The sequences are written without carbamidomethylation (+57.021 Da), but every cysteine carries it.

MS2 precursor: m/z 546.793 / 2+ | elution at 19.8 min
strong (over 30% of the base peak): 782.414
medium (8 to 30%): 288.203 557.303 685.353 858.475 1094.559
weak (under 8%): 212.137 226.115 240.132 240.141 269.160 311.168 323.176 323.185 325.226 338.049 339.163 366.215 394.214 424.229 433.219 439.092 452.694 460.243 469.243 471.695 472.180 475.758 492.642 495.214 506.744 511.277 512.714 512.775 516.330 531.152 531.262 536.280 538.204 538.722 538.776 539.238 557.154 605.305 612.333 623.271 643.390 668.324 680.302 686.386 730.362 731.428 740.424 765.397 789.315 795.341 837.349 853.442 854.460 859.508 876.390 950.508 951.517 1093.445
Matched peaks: 212.137 a3, 240.132 b3, 288.203 y2, 311.168 b4, 460.243 y4, 475.758 y10++, 511.277 y11++, 536.280 b7, 557.303 y5, 668.324 y7-NH3, 685.353 y7, 765.397 y8-NH3, 782.414 y8, 853.442 y9, 950.508 y10, 951.517 y10 M+1
Top hit: AAPAPGAPGDLR
Confidence: firm
PTMs: none | Share of listed intensity explained: 56% | Backbone bonds with an ion: 8 of 11 | Source protein: Polysaccharide deacetylase cpaM (cpaM, A0A0H3CCI5) | Location: 14-25 | Species: Caulobacter vibrioides | Peptide ends: one end was not made by the enzyme | Order not fixed by the main ion series: G6-A7, G9-D10, L11-R12

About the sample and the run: Sample: Caulobacter vibrioides NA1000. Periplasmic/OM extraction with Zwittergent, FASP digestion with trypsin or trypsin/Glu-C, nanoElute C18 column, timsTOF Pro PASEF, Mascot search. Conditions of this sample: strain: NA1000; medium: PYE. Cleaved with trypsin. Instrument for these spectra: timsTOF Pro.